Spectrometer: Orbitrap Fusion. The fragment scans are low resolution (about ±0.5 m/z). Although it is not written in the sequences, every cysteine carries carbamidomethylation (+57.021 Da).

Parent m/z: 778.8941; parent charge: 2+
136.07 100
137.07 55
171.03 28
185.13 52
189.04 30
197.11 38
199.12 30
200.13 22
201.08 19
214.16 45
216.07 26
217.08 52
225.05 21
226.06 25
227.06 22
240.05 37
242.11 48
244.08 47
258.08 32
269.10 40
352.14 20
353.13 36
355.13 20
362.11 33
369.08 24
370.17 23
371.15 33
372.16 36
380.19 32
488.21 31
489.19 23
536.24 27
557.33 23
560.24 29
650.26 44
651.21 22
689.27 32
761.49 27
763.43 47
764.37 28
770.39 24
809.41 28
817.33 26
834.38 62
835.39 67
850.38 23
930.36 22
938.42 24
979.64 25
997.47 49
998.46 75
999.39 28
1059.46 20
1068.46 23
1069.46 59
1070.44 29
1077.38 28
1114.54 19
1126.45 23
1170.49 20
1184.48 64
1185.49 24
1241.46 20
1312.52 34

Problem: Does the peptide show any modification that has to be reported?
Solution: Yes. On the peptide: a heavy SILAC label on K12.

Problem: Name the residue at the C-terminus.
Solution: The residue is lysine (K).

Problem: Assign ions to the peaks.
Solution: 269.10 = y2 | 560.24 = y4 | 689.27 = y5 | 817.33 = y6 | 930.36 = y7 | 1059.46 = y8 | 242.11 = b2 | 997.47 = b8 | 1170.49 = y9-NH3 | 225.05 = b2-NH3 | 352.14 = b3-H2O | 353.13 = b3-NH3 | 850.38 = b7-H2O | 214.16 = a2 | 136.07 = Imm-Y

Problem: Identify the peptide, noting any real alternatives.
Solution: QLQQELQEYQNK(+8.01)
Certainty: 99%

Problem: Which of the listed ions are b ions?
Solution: b2 and b8.

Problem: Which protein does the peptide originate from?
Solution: Intersectin-2 (ITSN2, Q9NZM3), residues 539 to 550.

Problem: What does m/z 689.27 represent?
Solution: Identity of m/z 689.27: y5 - the last 5 residues (EYQNK), charge 1+.